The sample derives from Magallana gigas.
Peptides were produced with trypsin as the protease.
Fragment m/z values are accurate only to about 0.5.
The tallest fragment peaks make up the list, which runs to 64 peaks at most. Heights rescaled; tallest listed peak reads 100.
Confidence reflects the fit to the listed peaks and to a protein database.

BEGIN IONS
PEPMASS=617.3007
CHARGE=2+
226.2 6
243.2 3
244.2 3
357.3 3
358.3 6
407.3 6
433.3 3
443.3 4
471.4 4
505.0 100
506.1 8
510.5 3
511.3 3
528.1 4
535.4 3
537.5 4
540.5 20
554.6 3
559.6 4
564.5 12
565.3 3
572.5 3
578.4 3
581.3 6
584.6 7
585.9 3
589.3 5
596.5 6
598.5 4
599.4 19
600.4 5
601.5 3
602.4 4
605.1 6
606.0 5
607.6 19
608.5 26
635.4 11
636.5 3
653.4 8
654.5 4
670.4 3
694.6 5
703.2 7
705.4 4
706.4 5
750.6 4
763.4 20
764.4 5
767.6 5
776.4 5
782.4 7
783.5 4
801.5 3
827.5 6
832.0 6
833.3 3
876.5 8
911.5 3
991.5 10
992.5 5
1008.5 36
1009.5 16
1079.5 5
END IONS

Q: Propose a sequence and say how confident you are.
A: GPAPEEFVMTR (prob. 99%)

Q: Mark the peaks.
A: b3 at 226.2, y3 at 407.3, y8++ at 505.0, y9++ at 540.5, b6 at 581.3, p-H2O++ at 608.5, y5-H2O at 635.4, y5 at 653.4, y5 iso1 at 654.5, y6 at 782.4, y6 iso1 at 783.5, b8 at 827.5, y7 at 911.5, y8-NH3 at 991.5, y8-NH3 iso1 at 992.5, y8 at 1008.5, y8 iso1 at 1009.5, y9 at 1079.5

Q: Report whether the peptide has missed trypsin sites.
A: The peptide contains none.

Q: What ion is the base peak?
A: The ion y8++ gives the peak at m/z 505.0; it corresponds to the last 8 residues (PEEFVMTR), charge 2+.